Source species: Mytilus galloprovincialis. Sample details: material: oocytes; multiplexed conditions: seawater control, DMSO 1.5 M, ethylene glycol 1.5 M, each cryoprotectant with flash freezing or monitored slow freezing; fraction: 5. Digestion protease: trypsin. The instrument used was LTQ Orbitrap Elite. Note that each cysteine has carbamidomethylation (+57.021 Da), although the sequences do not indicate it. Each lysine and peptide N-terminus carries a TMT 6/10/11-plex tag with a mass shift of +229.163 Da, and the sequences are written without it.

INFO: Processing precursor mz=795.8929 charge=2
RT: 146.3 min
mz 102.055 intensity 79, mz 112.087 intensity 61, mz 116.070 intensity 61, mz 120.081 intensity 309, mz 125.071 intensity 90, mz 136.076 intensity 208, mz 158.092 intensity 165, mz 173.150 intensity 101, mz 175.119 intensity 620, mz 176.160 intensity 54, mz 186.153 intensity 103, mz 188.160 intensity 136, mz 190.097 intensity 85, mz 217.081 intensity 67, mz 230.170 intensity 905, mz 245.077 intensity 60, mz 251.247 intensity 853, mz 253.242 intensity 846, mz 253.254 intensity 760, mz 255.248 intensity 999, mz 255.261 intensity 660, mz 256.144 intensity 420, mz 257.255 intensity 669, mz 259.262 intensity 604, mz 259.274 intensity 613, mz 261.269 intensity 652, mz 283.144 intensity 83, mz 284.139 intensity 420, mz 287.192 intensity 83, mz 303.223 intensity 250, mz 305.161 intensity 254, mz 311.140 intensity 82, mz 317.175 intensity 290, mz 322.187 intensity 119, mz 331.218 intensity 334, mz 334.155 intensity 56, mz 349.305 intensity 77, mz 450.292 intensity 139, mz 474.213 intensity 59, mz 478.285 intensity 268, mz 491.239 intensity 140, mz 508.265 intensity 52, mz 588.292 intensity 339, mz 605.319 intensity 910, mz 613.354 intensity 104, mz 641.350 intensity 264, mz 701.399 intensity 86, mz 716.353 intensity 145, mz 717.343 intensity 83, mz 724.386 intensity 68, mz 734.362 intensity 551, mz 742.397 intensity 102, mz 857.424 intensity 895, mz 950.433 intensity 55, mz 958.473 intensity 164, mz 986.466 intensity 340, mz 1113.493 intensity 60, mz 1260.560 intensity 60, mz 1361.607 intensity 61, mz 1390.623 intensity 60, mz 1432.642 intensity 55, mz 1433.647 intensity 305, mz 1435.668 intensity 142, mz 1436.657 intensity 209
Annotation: 102.055 is Imm-E, 112.087 is Imm-R-NH3, 120.081 is Imm-F, 136.076 is Imm-Y, 158.092 is y1-NH3, 175.119 is y1, 230.170 is whole tag, 303.223 is a1, 305.161 is y2-NH3, 322.187 is y2, 331.218 is b1, 450.292 is a2, 478.285 is b2, 491.239 is y3-NH3, 508.265 is y3, 588.292 is y4-NH3, 605.319 is y4, 613.354 is a3, 641.350 is b3, 716.353 is y5-H2O, 724.386 is b4-H2O, 734.362 is y5, 742.397 is b4, 857.424 is b5, 950.433 is y7, 958.473 is a6, 986.466 is b6, 1113.493 is y8, 1260.560 is y9
Sequences that fit:
  TFYTDEPWFR (0.99)
Chemical formula: C74[13C]4H104N15[15N]O20 | Error: -0.3 ppm | Intensity explained: 44% | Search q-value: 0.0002 | Organism: Mytilus galloprovincialis | Observed mass: 1589.771 Da | Stretches of unproven order: none